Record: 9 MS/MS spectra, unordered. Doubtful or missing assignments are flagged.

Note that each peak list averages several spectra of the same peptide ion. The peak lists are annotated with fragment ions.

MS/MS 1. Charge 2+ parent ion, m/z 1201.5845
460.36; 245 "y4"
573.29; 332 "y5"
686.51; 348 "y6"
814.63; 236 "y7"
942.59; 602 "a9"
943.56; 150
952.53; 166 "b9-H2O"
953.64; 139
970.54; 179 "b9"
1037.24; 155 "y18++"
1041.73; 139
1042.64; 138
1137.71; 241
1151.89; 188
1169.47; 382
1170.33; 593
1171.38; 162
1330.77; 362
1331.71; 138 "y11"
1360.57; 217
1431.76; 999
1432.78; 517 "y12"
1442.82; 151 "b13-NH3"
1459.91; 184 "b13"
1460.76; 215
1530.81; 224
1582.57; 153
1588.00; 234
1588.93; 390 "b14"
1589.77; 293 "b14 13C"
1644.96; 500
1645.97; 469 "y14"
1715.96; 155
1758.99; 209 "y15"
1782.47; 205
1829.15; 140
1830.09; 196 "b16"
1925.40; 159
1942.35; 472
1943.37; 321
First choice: DTLGQEINVTC[+57.0215]EVQ[+0.9840]QLLGNNR - 60%; alternatively DTLGQEIN[+0.9840]VTC[+57.0215]EVQQLLGNNR - 25%; alternatively DTLGQEINVTC[+57.0215]EVQQ[+0.9840]LLGNNR - 5%
The fragments leave the site open.

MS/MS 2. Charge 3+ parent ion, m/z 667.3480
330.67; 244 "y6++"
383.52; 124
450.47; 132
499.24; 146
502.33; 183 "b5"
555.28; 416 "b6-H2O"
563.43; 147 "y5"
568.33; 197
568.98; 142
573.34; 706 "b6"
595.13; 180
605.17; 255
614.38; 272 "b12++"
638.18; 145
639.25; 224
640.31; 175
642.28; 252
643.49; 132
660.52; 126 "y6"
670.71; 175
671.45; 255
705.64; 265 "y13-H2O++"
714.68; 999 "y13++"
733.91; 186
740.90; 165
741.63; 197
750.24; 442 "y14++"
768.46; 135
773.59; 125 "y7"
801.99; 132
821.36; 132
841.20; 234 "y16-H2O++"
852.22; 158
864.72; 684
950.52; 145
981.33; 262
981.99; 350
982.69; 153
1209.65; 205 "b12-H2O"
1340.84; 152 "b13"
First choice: TAESLAPEVQNSIPSSLTR - 90%
Order not fixed by the main ion series: T1-L5, P7-S12, S15-R19

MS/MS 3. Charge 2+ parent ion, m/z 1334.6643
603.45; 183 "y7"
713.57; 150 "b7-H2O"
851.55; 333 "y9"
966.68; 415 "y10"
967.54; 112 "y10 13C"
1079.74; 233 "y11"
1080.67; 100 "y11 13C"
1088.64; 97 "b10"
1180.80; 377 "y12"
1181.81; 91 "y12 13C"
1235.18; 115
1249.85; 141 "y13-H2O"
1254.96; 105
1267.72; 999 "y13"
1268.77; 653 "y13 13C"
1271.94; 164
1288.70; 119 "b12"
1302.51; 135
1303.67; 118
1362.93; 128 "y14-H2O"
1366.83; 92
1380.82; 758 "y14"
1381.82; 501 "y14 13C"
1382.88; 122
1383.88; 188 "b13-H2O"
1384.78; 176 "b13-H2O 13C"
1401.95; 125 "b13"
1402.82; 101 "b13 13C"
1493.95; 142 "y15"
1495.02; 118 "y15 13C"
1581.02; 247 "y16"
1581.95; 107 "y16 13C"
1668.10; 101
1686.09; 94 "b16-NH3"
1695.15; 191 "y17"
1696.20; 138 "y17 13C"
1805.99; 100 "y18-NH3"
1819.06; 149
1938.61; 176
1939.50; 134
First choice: EAFVGNLDQNSILSTLDTFSGGGIGR - 90%
Order not fixed by the main ion series: E1-Q9, T18-F19, S20-R26

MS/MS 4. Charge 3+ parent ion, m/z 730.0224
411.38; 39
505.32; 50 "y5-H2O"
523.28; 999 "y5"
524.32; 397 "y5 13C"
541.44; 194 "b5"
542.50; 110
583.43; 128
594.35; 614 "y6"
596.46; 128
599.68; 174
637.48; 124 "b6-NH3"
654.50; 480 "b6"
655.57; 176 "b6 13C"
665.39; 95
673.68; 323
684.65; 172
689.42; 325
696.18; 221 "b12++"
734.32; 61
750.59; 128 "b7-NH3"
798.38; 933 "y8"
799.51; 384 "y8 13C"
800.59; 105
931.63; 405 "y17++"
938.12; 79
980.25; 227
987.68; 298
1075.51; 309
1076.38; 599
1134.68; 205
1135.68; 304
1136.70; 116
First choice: VLNDVLLQNM[+15.9949]YAGFAGSM[+15.9949]GR - 90%
Order not fixed by the main ion series: V1-N3, D4-V5, L7-A12, G13-F14, G16-R20

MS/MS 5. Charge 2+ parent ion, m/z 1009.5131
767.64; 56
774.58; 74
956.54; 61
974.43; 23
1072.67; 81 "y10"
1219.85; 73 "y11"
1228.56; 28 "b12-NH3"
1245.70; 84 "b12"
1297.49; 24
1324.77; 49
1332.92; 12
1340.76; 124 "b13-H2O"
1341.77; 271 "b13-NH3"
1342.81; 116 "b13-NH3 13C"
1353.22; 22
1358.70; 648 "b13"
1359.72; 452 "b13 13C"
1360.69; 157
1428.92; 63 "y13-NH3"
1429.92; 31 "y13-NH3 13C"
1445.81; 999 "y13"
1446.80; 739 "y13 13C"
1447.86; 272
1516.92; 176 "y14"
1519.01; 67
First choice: TAESLAPEFNNAIPSSLTR - 90%
Order not fixed by the main ion series: T1-L5, P7-E8, N10-A12, P14-R19

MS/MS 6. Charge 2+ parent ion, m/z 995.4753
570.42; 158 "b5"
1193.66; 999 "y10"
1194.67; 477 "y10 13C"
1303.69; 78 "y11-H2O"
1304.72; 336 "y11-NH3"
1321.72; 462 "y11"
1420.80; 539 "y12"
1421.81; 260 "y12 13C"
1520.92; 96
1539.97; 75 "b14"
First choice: LDEIVVQGDDVQVEEM[+15.9949]R - 90%
Order not fixed by the main ion series: L1-V5, G8-E14, E15-R17

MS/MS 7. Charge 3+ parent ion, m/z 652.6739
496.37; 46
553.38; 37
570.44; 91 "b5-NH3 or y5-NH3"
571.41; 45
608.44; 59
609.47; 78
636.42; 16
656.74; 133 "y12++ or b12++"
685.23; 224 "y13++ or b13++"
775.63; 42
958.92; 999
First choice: IFNVLGEPVDN[+0.9840]LGPVDTR - 50%; alternatively IFN[+0.9840]VLGEPVDNLGPVDTR - 10%
The fragments leave the site open.

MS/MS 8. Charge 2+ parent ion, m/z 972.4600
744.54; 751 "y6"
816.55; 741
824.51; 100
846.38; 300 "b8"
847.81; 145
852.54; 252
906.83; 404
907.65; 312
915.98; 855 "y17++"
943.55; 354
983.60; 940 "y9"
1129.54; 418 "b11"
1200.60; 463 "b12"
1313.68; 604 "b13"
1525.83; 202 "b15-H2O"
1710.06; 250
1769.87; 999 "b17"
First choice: [+42.0106]-AQQGQGSM[+15.9949]DPAALDDIIR - 90%
Order not fixed by the main ion series: Q2-M8, P10-A11, D14-I17

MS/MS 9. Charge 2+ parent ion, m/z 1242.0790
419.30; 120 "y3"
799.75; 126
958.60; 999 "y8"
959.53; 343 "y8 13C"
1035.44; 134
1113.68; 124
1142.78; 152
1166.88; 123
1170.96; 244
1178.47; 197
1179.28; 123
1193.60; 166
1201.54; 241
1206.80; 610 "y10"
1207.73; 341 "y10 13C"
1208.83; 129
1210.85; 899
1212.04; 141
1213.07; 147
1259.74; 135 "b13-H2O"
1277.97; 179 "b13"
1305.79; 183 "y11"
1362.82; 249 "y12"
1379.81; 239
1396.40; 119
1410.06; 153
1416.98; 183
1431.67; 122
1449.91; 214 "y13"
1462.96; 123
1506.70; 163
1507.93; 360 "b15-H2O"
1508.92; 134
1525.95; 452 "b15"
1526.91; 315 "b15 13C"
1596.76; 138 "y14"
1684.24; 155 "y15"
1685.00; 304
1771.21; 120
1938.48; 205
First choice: SAAEEALQSFSGVTM[+15.9949]PNAEQPFR - 90%
Order not fixed by the main ion series: S1-Q8, T14-M15, P16-Q20, P21-R23

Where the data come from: The biological source of the sample is Arabidopsis thaliana. Fragmentation was done with CID. Fragment masses are of low resolution, good to about 0.5 m/z.